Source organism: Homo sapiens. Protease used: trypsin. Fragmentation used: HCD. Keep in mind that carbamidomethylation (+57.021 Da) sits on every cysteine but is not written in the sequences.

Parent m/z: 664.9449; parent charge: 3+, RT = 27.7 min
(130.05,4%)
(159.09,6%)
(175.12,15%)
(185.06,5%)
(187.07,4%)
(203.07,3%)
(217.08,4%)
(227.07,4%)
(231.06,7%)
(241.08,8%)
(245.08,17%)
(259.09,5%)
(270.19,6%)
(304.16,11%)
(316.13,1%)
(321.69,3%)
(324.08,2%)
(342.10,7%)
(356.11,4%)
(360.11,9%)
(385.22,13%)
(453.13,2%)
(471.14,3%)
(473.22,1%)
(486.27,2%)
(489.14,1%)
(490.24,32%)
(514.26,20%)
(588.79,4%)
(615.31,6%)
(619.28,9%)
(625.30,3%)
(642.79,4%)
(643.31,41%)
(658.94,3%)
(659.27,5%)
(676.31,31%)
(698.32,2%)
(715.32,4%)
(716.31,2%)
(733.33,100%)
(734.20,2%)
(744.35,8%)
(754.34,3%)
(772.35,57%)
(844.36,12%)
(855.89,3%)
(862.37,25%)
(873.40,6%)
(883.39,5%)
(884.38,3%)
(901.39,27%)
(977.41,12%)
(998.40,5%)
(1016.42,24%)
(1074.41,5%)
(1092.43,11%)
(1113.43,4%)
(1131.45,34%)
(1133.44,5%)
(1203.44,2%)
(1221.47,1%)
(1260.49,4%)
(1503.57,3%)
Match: RLDEEEEDN[Deamidated]EGGEWER
Est. probability: 0.90
Calculated monoisotopic mass: 1991.7981 Da; Error: +7.4 ppm; Cleavages seen: 14 of 15; Protein's organism: Homo sapiens
Peak annotations: 159.09 (imm(W)) | 175.12 (y1) | 187.07 (int EG) | 203.07 (int DN[Deamidated]-CO) | 217.08 (int DE-CO) | 227.07 (int DE-H2O) | 231.06 (int DN[Deamidated]) | 241.08 (int EE-H2O) | 245.08 (int DE) | 259.09 (int EE) | 270.19 (b2) | 304.16 (y2) | 316.13 (int EW) | 342.10 (int EDN[Deamidated]-H2O) | 360.11 (int EDN[Deamidated]) | 385.22 (b3) | 473.22 (y3-NH3) | 486.27 (a4) | 489.14 (int EEDN[Deamidated]) | 490.24 (y3) | 514.26 (b4) | 615.31 (a5) | 619.28 (y4) | 625.30 (b5-H2O) | 643.31 (b5) | 658.94 (prec-H2O(3+)) | 659.27 (prec-H2O(3+) iso1) | 676.31 (y5) | 715.32 (y6-H2O) | 716.31 (y6-NH3) | 733.33 (y6) | 744.35 (a6) | 754.34 (b6-H2O) | 772.35 (b6) | 844.36 (y7-H2O) | 862.37 (y7) | 873.40 (a7) | 901.39 (b7) | 977.41 (y8) | 1016.42 (b8) | 1074.41 (y9-H2O) | 1092.43 (y9) | 1113.43 (b9-H2O) | 1131.45 (b9) | 1221.47 (y10) | 1260.49 (b10) | 1503.57 (b13)